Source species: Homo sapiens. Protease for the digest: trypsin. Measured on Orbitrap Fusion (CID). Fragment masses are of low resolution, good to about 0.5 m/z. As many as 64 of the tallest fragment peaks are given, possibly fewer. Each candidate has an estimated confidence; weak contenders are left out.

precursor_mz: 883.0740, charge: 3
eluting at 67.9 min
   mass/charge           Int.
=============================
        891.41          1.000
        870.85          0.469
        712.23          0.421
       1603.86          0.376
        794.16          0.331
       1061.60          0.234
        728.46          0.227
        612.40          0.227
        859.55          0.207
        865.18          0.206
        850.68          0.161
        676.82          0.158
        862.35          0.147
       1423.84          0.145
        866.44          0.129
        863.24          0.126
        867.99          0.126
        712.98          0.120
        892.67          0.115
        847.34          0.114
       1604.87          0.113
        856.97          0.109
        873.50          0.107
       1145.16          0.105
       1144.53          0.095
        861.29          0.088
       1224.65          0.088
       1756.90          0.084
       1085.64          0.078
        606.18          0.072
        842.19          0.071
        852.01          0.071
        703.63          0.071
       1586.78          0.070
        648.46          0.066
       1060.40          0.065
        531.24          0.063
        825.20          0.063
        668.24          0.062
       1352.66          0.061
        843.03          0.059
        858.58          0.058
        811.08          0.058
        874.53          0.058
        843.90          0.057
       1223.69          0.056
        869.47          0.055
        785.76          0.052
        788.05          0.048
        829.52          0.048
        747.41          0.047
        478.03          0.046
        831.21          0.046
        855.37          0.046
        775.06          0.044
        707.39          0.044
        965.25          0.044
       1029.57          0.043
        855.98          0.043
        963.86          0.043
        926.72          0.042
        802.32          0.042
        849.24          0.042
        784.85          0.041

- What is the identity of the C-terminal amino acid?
  R = arginine.

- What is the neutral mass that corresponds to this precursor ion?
  Take the m/z, subtract 1.00728, multiply what remains by 3, and you get 2646.200 Da.

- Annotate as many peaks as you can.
  606.18 = y(6); 612.40 = b(4)-NH3 or b(9)^2; 648.46 = y(12)^2; 676.82 = b(10)^2; 707.39 = y(7); 728.46 = b(5); 794.16 = b(12)^2; 859.55 = b(6); 873.50 = y(9)-H2O; 891.41 = y(9); 1060.40 = b(8); 1061.60 = y(10); 1085.64 = b(18)^2; 1223.69 = b(9); 1224.65 = y(11); 1352.66 = b(10); 1423.84 = b(11); 1586.78 = b(12); 1756.90 = b(13)

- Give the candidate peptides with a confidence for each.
  [+229.1629]-GNNNVMSNYEAYK[+42.0106]PSTGAMGDR
Match confidence: 0.99

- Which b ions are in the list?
  b5, b6, b8, b9, b10, b11, b12, b13 and b18.

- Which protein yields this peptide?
  ATP-dependent RNA helicase DDX42 (DDX42, Q86XP3), residues 674 to 695.

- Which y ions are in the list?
  y6, y7, y9, y10, y11 and y12.